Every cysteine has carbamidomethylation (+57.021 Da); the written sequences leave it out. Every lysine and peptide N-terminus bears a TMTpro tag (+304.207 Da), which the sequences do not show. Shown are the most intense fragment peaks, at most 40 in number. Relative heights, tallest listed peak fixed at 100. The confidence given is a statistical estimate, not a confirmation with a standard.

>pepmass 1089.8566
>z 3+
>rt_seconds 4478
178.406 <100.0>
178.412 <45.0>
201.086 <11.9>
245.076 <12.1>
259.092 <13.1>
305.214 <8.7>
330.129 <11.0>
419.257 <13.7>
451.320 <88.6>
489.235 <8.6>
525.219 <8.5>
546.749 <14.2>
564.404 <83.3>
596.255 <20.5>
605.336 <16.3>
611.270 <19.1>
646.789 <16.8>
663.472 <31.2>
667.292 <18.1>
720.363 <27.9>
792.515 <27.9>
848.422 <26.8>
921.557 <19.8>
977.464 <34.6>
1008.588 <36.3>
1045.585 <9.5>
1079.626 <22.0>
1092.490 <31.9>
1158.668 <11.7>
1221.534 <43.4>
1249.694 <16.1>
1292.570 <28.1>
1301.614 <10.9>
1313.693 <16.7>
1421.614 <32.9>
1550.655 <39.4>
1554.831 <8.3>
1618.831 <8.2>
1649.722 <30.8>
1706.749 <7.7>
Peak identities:
201.09  int(EA)
245.08  int(ED)
259.09  int(EE)
305.21  whole tag
330.13  int(EAE)
419.26  b1+
451.32  y1+
564.40  y2+
605.34  b2+
663.47  y3+
720.36  b3+
792.52  y4+
848.42  b4+
921.56  y5+
977.46  b5+
1008.59  y6+
1079.63  y7+
1092.49  b6+
1221.53  b7+
1249.69  y9-CH4SO+
1292.57  b8+
1313.69  y9+
1421.61  b9+
1550.66  b10+
1554.83  y12-CH4SO+
1618.83  y12+
1649.72  b11+
1706.75  b12+
Candidate sequences:
#1 NWDQEDEAEEVGTFSM[Oxidation]ASEEVLK | 99%
Modified residues: oxidation on M16
Elemental formula: C128[13C]14H217N29[15N]4O52S
Theoretical neutral mass: 3266.5422 Da
Precursor error: +1.8 ppm
Explained intensity: 73%
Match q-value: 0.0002
Neutral mass: 3266.548 Da

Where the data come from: The specimen is from Homo sapiens. Sample details: strain: HCT116; material: cell lysate; extract: soluble fraction after 48-58 °C heat gradient; multiplexed treatments: water control, O-acetyl-ADP-ribose, ADP-ribose, nicotinamide, NAD, AMP (1 mM each). Protease for the digest: trypsin. Instrument used: Orbitrap Fusion Lumos. Fragmentation used: HCD.